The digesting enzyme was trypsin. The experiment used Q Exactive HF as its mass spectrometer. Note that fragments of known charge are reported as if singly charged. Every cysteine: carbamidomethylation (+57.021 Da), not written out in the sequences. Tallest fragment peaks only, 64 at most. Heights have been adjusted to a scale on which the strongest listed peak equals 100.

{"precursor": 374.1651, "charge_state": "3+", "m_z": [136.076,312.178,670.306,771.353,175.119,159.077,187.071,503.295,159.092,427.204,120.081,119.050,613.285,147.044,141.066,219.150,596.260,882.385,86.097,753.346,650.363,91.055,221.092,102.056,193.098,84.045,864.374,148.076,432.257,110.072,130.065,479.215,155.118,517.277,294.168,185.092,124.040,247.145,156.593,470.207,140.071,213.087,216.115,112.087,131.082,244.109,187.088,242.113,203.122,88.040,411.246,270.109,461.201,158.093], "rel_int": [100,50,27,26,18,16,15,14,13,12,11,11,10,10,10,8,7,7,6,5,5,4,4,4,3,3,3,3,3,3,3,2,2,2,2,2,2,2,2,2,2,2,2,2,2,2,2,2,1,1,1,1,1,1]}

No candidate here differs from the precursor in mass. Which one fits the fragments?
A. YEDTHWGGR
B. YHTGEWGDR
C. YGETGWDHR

The answer is C.

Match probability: 99%
Annotation:
- 175.119: y1
- 312.178: y2
- 156.593: y2(2+)
- 427.204: y3
- 613.285: y4
- 670.306: y5
- 771.353: y6
- 479.215: y8(2+)
- 221.092: b2
- 158.093: y1-17
- 294.168: y2-18
- 596.260: y4-17
- 753.346: y6-18
- 882.385: y7-18
- 470.207: y8-18(2+)
- 193.098: a2
- 131.082: internal TG-28
- 141.066: internal TG-18
- 159.077: internal TG
- 187.071: internal GE
- 216.115: internal GW-28
- 244.109: internal GW
- 84.045: immonium E-18
- 88.040: immonium D
- 102.056: immonium E
- 110.072: immonium H
- 112.087: immonium R-17
- 136.076: immonium Y
- 159.092: immonium W